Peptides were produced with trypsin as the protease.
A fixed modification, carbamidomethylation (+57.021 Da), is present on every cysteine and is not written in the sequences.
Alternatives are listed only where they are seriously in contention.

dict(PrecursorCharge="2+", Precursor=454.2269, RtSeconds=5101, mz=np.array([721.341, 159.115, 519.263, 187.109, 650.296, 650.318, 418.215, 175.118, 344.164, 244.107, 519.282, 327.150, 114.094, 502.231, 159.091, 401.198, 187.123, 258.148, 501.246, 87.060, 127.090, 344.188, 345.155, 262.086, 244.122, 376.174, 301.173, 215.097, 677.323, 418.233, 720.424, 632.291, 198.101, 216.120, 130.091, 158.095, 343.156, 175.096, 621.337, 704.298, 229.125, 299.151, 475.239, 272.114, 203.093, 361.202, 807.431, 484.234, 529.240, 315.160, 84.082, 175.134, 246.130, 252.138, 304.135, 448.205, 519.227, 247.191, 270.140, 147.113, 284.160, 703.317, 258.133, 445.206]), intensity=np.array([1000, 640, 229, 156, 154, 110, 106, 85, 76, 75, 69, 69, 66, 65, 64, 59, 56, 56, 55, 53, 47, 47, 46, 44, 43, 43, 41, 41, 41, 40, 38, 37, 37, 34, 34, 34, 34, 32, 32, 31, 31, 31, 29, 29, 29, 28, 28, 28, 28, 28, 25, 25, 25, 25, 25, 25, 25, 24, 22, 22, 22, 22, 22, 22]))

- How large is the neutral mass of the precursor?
  Computed: 906.439 Da. Method: (m/z − 1.00728) × 2.

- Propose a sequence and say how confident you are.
  SVAMTGWR (prob. 0.99)

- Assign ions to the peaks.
  158.095 (y1-NH3) | 159.091 (W immonium) | 159.115 (a2) | 175.118 (y1) | 187.109 (b2) | 244.107 (int GW) | 258.148 (b3) | 345.155 (int TGW) | 361.202 (y2) | 401.198 (y3-NH3) | 418.215 (y3) | 519.263 (y4) | 529.240 (b6-H2O) | 632.291 (y5-H2O) | 650.318 (y5) | 721.341 (y6)

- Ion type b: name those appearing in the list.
  b2 and b3.